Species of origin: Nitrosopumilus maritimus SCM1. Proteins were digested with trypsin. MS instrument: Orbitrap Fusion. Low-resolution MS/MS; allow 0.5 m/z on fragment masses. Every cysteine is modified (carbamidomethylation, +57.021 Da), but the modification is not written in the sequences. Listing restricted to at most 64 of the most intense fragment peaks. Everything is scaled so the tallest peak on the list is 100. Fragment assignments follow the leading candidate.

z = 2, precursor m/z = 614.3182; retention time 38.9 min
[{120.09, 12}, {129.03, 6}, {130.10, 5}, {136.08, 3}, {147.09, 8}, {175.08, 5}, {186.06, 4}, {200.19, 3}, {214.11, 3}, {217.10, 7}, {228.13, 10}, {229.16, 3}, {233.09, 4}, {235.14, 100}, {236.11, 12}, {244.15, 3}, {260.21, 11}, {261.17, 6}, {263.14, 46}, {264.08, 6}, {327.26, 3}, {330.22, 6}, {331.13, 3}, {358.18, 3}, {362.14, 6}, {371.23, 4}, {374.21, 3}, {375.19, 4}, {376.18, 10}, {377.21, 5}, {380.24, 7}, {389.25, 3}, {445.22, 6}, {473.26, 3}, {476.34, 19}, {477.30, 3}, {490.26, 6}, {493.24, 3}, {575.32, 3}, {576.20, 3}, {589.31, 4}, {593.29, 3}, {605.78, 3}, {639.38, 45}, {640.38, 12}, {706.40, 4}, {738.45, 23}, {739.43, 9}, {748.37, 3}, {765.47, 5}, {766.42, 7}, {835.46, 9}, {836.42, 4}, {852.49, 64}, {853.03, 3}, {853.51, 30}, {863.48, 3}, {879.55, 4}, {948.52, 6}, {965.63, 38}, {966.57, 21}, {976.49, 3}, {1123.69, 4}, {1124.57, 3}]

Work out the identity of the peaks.
147.09 -> y1 +K | 260.21 -> y2 +L | 389.25 -> y3 +E | 476.34 -> y4 +S | 639.38 -> y5 +Y | 738.45 -> y6 +V | 852.49 -> y7 +N | 965.63 -> y8 +L | 263.14 -> b2 +DF | 376.18 -> b3 +L | 490.26 -> b4 +N | 589.31 -> b5 +V | 371.23 -> y3-H2O | 835.46 -> y7-NH3 | 948.52 -> y8-NH3 | 358.18 -> b3-H2O | 473.26 -> b4-NH3 | 235.14 -> a2 | 120.09 -> imm(F) | 136.08 -> imm(Y) | 477.30 -> y4 isotope | 640.38 -> y5 isotope | 739.43 -> y6 isotope | 836.42 -> y7-NH3 isotope | 966.57 -> y8 isotope

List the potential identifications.
DFLNVYSELK
Assignment confidence: 99%

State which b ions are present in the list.
b2, b3, b4 and b5.

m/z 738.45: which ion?
The m/z 738.45 peak is y6, meaning the last 6 residues (VYSELK), charge 1+.

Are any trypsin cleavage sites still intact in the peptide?
Zero.

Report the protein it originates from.
Glutamine synthetase (Nmar_1771, A9A3W7), residues 450 to 459.